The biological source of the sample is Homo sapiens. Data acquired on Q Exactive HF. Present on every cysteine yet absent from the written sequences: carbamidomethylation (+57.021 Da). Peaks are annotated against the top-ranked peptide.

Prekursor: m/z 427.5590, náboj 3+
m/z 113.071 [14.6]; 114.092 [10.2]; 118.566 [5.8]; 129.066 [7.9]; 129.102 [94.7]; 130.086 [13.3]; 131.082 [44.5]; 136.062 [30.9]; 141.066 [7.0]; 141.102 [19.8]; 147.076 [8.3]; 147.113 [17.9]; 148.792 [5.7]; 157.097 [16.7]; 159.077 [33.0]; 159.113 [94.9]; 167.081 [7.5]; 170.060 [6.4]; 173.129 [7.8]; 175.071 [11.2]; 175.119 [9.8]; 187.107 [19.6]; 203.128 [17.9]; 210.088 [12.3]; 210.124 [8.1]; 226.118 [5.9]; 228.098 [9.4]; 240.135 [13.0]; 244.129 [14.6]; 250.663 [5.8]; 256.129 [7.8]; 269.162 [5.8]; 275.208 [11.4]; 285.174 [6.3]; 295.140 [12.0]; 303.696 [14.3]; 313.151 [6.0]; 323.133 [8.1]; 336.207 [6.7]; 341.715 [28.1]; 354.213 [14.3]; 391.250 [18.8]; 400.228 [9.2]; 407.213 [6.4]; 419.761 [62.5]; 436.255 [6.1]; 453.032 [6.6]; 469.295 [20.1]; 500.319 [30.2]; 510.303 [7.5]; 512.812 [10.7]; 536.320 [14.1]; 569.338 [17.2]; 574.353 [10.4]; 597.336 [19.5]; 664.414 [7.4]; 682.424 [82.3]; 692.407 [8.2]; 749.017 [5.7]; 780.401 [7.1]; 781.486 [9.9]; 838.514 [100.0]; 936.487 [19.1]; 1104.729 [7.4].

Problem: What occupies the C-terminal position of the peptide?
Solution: Lysine (K)

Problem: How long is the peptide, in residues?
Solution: 12 residues long.

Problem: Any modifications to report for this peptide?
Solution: Yes. Reportable: phosphorylation on S8.

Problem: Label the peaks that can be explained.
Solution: 147.11 y1 +K, 275.21 y2 +K, 500.32 y4 +PQ, 250.66 y4 2+, 780.40 y6 +LS[Phospho], 936.49 y8 +GV, 159.08 b2 +AS, 129.10 y1-H2O, 130.09 y1-NH3, 569.34 y5-H3PO4, 285.17 y5-H3PO4 2+, 682.42 y6-H3PO4, 341.72 y6-H3PO4 2+, 781.49 y7-H3PO4, 391.25 y7-H3PO4 2+, 838.51 y8-H3PO4, 419.76 y8-H3PO4 2+, 469.30 y9-H3PO4 2+, 512.81 y10-H3PO4 2+, 141.07 b2-H2O, 228.10 b3-H2O, 131.08 a2, 147.08 internal SS-CO, 157.10 internal VG, 159.11 internal SV-CO, 175.07 internal SS, 187.11 internal SV, 226.12 internal PQ, 244.13 internal SVG, 354.21 internal PQK

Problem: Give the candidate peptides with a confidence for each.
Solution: ASSVGVLS[Phospho]PQKK (99%)